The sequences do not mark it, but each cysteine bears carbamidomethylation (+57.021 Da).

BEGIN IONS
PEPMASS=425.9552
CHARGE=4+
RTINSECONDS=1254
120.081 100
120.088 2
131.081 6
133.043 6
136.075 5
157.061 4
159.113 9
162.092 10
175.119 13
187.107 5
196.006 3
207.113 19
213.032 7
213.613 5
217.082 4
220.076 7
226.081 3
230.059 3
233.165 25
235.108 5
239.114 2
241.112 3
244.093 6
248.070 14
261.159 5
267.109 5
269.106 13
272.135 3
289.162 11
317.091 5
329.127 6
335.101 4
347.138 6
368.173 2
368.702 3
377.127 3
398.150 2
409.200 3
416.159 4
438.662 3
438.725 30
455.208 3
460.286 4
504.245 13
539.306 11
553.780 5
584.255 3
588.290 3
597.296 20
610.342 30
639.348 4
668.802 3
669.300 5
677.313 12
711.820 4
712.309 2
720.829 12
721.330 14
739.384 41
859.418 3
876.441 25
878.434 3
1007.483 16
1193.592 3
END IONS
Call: IFSCSVMHEALHNR
How sure: 0.99
Formula: C72H113N23O21S2 | Calculated mass: 1699.7923 Da | Matched intensity: 87% | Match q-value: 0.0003 | Protein match: Immunoglobulin heavy constant gamma 3 (IGHG3, P01860) | Protein positions: 352-365 | Species: Homo sapiens | Precursor neutral mass: 1699.792 Da | Cleavage: one end was not made by the enzyme | Residues whose order the peaks leave open: I1-F2
Fragment assignments: 120.081 immonium F, 739.384 y6, 438.725 y7^2+, 610.342 y5, 876.441 y7, 233.165 a2, 597.296 y10^2+, 207.113 int FS-28, 1007.483 y8, 248.070 int SC, 721.330 y12^2+ 13C, 175.119 y1, 504.245 y8^2+, 269.106 int MH, 677.313 y11^2+, 720.829 y12^2+, 289.162 y2, 539.306 y4, 159.113 int SV-28, 220.076 int SC-28, 329.127 int CSV-18, 347.138 int CSV, 133.043 immonium C(cam), 213.613 y3^2+, 317.091 int SCS-18, 267.109 int HE, 553.780 y9^2+, 187.107 int SV, 235.108 int FS, 261.159 b2, 669.300 y11-17^2+ 13C, 711.820 y12-18^2+, 335.101 int SCS, 588.290 y10-18^2+, 455.208 int SVMH, 272.135 y2-17, 668.802 y11-17^2+, 241.112 int MH-28, 230.059 int SC-18, 1193.592 y10, 859.418 y7-17, 368.173 int VMH, 398.150 int MHE, 712.309 y12-17^2+, 239.114 int HE-28

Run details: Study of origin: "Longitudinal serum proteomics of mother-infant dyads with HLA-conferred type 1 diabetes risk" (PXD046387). Source species: Homo sapiens. Protein cleavage by trypsin. Which instrument and fragmentation? Q Exactive HF and HCD.